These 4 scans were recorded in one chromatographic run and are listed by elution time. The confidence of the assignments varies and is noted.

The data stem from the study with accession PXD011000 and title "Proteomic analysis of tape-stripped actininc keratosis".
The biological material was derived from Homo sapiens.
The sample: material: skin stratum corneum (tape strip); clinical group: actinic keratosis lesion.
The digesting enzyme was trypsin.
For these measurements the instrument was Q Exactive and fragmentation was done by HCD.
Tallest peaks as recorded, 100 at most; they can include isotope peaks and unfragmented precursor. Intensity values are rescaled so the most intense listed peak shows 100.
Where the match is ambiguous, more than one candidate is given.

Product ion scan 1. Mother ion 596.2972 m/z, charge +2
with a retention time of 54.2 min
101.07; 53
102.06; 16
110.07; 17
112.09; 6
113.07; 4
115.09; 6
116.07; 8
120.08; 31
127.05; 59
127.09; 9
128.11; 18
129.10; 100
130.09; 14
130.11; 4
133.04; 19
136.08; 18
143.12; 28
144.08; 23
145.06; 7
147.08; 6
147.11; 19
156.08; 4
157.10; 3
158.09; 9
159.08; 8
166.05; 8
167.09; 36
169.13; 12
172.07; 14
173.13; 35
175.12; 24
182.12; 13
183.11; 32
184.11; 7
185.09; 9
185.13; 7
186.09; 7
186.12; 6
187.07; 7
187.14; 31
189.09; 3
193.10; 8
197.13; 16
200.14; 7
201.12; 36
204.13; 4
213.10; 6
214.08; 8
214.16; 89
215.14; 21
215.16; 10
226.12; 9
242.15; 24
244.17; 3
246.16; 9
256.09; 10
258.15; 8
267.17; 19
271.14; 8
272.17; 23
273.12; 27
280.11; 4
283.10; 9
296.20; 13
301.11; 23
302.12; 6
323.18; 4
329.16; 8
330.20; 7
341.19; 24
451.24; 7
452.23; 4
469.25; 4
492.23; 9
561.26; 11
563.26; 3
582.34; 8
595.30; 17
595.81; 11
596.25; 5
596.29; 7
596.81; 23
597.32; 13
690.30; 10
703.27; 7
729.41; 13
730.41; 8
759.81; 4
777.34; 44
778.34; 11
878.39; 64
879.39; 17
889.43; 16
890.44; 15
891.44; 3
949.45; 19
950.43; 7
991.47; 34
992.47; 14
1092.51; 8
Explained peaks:
878.39	y7
777.34	y6
201.12	b2
173.13	a2
991.47	y8
183.11	b2-H2O
175.12	y1
879.39	y7 M+1
102.06	immonium E
992.47	y8 M+1
296.20	b3-H2O
778.34	y6 M+1
561.26	y4
690.30	y5
158.09	y1-NH3
246.16	y2
1092.51	y9
596.29	prec++
112.09	immonium R-NH3
Best candidate: VTLTSEEE(cam)AR
Estimated probability: 0.70
Other possibilities: VTLTSEE(cam)EAR, 0.05
Positional isomers that this scan does not fully resolve.

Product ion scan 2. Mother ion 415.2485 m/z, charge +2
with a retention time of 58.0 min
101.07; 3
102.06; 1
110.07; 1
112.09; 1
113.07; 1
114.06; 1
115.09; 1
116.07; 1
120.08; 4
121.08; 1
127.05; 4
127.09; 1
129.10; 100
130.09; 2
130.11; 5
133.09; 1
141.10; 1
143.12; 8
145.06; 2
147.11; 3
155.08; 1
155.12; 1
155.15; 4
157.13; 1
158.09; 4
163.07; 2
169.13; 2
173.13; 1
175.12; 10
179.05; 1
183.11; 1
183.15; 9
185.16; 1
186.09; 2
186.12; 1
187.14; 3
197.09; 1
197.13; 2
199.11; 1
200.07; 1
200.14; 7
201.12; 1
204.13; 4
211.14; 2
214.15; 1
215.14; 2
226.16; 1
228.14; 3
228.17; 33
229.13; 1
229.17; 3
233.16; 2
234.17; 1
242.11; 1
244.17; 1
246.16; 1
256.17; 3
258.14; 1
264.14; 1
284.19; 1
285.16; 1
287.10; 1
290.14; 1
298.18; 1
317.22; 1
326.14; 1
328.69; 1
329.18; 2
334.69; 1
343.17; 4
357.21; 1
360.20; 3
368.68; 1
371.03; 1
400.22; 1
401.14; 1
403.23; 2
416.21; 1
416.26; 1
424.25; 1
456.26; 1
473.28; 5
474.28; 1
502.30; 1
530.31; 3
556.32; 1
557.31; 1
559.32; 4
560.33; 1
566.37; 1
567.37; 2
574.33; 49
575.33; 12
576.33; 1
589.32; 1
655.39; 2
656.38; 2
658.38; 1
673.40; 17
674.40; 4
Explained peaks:
129.10	a1
574.33	y5
228.17	a2
673.40	y6
575.33	y5 M+1
175.12	y1
473.28	y4
130.11	a1 M+1
674.40	y6 M+1
343.17	y3-NH3
158.09	y1-NH3
187.14	int(TL-CO)
256.17	b2
229.17	a2 M+1
360.20	y3
215.14	int(TL)
197.13	int(TL-H2O)
186.09	int(NA)
329.18	int(TLN)
656.38	y6-NH3
557.31	y5-NH3
328.69	y6-NH3++
201.12	int(VT)
246.16	y2
229.13	y2-NH3
576.33	y5 M+2
357.21	b3
474.28	y4 M+1
112.09	immonium R-NH3
456.26	y4-NH3
183.11	int(VT-H2O)
173.13	int(VT-CO)
556.32	y5-H2O
Best candidate: (cam)-VVTLNAR
Estimated probability: 0.85
Protein's organism: Homo sapiens

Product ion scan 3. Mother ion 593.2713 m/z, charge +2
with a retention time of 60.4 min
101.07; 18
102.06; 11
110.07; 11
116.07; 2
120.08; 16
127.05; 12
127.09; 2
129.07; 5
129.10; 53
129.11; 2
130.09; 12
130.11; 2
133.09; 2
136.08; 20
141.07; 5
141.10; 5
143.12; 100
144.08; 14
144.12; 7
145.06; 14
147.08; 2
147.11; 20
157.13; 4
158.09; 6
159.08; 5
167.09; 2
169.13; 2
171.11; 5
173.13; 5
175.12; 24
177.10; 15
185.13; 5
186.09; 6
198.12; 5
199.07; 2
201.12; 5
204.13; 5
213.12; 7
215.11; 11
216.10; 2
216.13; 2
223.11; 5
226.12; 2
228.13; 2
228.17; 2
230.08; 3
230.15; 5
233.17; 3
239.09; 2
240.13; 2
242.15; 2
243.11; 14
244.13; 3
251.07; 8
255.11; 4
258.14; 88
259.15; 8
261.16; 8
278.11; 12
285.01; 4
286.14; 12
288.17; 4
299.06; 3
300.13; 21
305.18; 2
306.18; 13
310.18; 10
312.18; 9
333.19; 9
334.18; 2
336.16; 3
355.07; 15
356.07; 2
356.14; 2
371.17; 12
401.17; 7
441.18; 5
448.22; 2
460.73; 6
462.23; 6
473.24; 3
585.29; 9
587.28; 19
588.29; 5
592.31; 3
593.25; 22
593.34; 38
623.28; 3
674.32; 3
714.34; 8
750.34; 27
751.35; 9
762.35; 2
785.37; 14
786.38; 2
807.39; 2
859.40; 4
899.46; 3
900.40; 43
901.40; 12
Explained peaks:
258.14	a2
900.40	y7
175.12	y1
785.37	y6
145.06	a1
901.40	y7 M+1
286.14	b2
110.07	immonium H
102.06	immonium E
585.29	y4
312.18	y2
259.15	a2 M+1
714.34	y5
401.17	b3
158.09	y1-NH3
786.38	y6 M+1
Best candidate: (cam)-DLDAEC(cam)LHR
Estimated probability: 0.45
Other possibilities: D(cam)LDAEC(cam)LHR, 0.15
Positional isomers that this scan does not fully resolve.

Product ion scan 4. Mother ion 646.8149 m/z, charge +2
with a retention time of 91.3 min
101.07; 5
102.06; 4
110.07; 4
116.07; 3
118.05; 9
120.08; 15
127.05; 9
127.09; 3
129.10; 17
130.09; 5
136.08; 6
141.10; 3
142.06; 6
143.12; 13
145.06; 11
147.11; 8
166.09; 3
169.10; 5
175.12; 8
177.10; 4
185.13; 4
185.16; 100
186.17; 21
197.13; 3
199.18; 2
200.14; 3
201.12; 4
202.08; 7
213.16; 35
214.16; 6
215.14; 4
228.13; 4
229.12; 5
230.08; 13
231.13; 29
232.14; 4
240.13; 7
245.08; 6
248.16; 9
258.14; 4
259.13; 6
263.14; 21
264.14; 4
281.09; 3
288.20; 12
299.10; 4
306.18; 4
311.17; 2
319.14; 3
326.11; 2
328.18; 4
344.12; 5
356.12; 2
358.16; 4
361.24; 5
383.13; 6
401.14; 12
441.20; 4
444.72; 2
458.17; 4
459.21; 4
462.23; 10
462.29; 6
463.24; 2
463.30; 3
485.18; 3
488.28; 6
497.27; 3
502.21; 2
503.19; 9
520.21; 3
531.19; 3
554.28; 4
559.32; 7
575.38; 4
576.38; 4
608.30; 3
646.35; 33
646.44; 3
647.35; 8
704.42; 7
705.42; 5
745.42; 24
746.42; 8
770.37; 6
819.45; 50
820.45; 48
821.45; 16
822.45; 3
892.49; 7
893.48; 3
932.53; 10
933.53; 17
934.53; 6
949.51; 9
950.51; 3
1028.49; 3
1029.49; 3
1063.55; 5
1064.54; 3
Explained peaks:
745.42	y7
120.08	immonium F
230.08	b2
401.14	b4
288.20	y2
145.06	a1
949.51	y9
175.12	y1
746.42	y7 M+1
202.08	a2
892.49	y8
559.32	y5
240.13	int(VSA-H2O)
383.13	b4-H2O
488.28	y4
1063.55	y10
344.12	b3
258.14	int(VSA)
102.06	immonium E
950.51	y9 M+1
319.14	int(NGF)
531.19	b5-NH3
326.11	b3-H2O
Best candidate: (cam)-DGNGFVSAAELR
Estimated probability: 0.40
Other possibilities: D(cam)GNGFVSAAELR, 0.20
Positional isomers that this scan does not fully resolve.